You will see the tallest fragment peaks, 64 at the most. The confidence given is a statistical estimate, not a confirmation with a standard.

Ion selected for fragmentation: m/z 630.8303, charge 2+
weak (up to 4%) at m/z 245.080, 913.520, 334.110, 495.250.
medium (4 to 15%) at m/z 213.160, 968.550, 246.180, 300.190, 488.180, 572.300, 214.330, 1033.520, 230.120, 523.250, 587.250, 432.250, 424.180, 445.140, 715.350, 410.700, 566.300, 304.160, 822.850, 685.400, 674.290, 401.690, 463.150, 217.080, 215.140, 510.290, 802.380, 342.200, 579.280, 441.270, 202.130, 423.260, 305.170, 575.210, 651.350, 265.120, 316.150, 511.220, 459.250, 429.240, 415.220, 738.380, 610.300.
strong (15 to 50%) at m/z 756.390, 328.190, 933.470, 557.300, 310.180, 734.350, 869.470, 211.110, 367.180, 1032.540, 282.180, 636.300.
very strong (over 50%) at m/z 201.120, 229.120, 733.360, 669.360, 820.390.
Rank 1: EVVLSPGM[+15.9949]GEVK [high]
Modified residues: oxidation on M8
Chemical formula: C54H93N13O19S
Calculated mass: 1259.6431 Da
Error: +2.3 ppm
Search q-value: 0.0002
Peptide ends: one end was not made by the enzyme
Assignments: 201.120 is a2, 211.110 is b2-H2O, 213.160 is VL internal, 229.120 is b2, 246.180 is y2, 300.190 is a3, 310.180 is b3-H2O, 328.190 is b3, 367.180 is y7++, 401.690 is y8-H2O++, 410.700 is y8++, 415.220 is y4-NH3, 423.260 is b4-H2O, 432.250 is y4, 441.270 is b4, 488.180 is PGM[+15.9949]GE internal, 510.290 is b5-H2O, 557.300 is y11-H2O++, 566.300 is y11++, 572.300 is y6-CH4SO, 579.280 is y5, 587.250 is PGM[+15.9949]GEV internal, 636.300 is y6, 669.360 is y7-CH4SO, 715.350 is y7-H2O, 733.360 is y7, 756.390 is y8-CH4SO, 802.380 is y8-H2O, 820.390 is y8, 869.470 is y9-CH4SO, 933.470 is y9, 1032.540 is y10

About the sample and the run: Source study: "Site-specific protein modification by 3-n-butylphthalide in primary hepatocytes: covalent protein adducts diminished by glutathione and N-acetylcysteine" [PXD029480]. Biological source: Rattus norvegicus. The proteins were cleaved with trypsin. Which instrument? Q Exactive HF-X.